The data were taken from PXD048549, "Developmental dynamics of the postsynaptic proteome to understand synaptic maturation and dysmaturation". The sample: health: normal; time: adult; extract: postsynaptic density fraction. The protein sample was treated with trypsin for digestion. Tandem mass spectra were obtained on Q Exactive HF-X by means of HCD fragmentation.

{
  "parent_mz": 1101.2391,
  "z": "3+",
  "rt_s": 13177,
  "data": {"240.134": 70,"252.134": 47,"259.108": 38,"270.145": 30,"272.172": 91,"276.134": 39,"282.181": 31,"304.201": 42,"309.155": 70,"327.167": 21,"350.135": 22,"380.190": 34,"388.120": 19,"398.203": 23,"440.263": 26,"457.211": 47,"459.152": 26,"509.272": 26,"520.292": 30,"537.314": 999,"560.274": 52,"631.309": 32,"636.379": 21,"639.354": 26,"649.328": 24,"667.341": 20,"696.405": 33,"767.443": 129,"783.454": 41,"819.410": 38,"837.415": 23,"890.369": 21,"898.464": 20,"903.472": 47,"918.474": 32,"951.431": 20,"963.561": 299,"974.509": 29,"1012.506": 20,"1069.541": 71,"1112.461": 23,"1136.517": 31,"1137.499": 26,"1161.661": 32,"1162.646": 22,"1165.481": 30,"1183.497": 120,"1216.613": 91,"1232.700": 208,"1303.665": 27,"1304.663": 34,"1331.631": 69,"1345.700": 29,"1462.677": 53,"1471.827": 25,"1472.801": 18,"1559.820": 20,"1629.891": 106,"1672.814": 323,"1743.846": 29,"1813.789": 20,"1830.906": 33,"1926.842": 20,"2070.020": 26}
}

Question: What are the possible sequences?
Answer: KPAAGLSAAPVPTAPAASAPLMDFGNDFVPPAPR
Estimated probability: 0.99

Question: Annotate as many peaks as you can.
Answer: 240.134 int PAA, 252.134 int PTA-H2O, 270.145 int PTA, 272.172 y2, 282.181 int APL, 327.167 int SAAP, 398.203 int PAASA, 440.263 y4, 457.211 int PLMD, 509.272 int PTAPAA, 520.292 y5-NH3, 537.314 y5, 636.379 y6, 696.405 b8, 767.443 b9, 783.454 y7, 898.464 y8, 963.561 b11, 1012.506 y9, 1069.541 y10, 1161.661 b13, 1216.613 y11, 1232.700 b14, 1303.665 y26²⁺, 1331.631 y12, 1462.677 y13, 1471.827 b17, 1629.891 b19, 1672.814 y15, 1743.846 y16, 1830.906 y17, 2070.020 y20

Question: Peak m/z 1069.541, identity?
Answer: The peak at m/z 1069.541 comes from y10, that is, the last 10 residues (GNDFVPPAPR), charge 1+.